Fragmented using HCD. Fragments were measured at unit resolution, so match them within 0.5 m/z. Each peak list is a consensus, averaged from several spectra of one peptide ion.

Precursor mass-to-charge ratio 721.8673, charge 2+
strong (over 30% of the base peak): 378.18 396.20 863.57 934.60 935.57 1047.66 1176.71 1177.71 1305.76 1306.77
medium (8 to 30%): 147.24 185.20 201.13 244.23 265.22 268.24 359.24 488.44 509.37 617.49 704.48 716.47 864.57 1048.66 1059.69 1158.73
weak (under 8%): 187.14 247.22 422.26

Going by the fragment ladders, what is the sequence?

Precursor m/z 721.8673 at 2+ works out to 1441.720 Da neutral mass.

Stepping through the y ions from the C-terminus, beginning from water plus a proton (19.018):
y(n) 359.24: +340.22 = residues not identified by this step
y(n) 488.44: +129.20 = E
y(n) 617.49: +129.05 = E
y(n) 716.47: +98.98 = V
y(n) 863.57: +147.10 = F
y(n) 934.60: +71.03 = A
y(n) 1047.66: +113.06 = L/I
y(n) 1176.71: +129.05 = E
y(n) 1305.76: +129.05 = E
From the last y ion to the intact peptide (MH+): 136.97 = H

The b series is read from the N-terminus and starts from a proton (1.007):
b(n) 396.20: +395.19 = residues not identified by this step
b(n) 509.37: +113.17 = L/I

What the steps support is HEELAFVEE<340.22>; they leave the rest open. Read L as L or I.

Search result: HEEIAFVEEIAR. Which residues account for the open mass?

- IAR: calculated 340.222, observed 340.22
The whole peptide comes to 1441.720 Da, against 1441.720 measured.

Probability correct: 99%
Explained peaks:
359.24: y3 +IAR
488.44: y4 +E
617.49: y5 +E
716.47: y6 +V
863.57: y7 +F
934.60: y8 +A
1047.66: y9 +I
1176.71: y10 +E
1305.76: y11 +E
396.20: b3 +HEE
509.37: b4 +I
1158.73: y10-H2O
378.18: b3-H2O
864.57: y7 iso1
935.57: y8 iso1
1048.66: y9 iso1
1177.71: y10 iso1
1306.77: y11 iso1